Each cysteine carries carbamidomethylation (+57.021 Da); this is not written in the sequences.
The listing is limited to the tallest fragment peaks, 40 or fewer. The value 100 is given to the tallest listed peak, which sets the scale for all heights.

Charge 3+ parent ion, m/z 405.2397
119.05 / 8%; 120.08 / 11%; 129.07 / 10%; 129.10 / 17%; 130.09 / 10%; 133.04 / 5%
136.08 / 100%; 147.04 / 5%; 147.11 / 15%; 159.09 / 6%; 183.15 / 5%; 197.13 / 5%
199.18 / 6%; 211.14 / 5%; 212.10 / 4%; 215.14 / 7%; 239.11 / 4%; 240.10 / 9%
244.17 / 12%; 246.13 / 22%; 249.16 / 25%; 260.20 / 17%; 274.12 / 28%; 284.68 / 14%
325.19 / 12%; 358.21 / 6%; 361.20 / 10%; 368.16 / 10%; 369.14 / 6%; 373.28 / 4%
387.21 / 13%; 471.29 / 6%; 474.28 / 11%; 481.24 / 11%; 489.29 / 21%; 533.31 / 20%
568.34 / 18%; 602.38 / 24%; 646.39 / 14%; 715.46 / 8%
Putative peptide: QQEIILWRK
Posterior probability: 99%
Mods: none
Elemental formula: C56H92N16O14
Monoisotopic mass: 1212.6979 Da
Mass error: -0.5 ppm
Cleavages seen: 4 of 8
Stretches of unproven order: Q1-I4, W7-R8
Peaks accounted for:
119.05 / 8% <?>; 120.08 / 11% <?>; 129.07 / 10% <?>; 129.10 / 17% <y1-18>; 130.09 / 10% <y1-17>; 133.04 / 5% <?>
136.08 / 100% <?>; 147.04 / 5% <?>; 147.11 / 15% <y1>; 159.09 / 6% <imm W>; 183.15 / 5% <?>; 197.13 / 5% <?>
199.18 / 6% <?>; 211.14 / 5% <?>; 212.10 / 4% <?>; 215.14 / 7% <?>; 239.11 / 4% <b2-18>; 240.10 / 9% <b2-17>
244.17 / 12% <?>; 246.13 / 22% <?>; 249.16 / 25% <?>; 260.20 / 17% <?>; 274.12 / 28% <?>; 284.68 / 14% <?>
325.19 / 12% <?>; 358.21 / 6% <?>; 361.20 / 10% <?>; 368.16 / 10% <b3-18>; 369.14 / 6% <b3-17>; 373.28 / 4% <?>
387.21 / 13% <?>; 471.29 / 6% <?>; 474.28 / 11% <?>; 481.24 / 11% <b4-18>; 489.29 / 21% <y3>; 533.31 / 20% <?>
568.34 / 18% <?>; 602.38 / 24% <y4>; 646.39 / 14% <?>; 715.46 / 8% <y5>

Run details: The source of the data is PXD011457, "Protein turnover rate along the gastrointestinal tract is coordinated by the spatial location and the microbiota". Sample species: Mus musculus. Sample details: fraction: SAX fraction pH 11. Proteins were digested with trypsin. These are HCD spectra.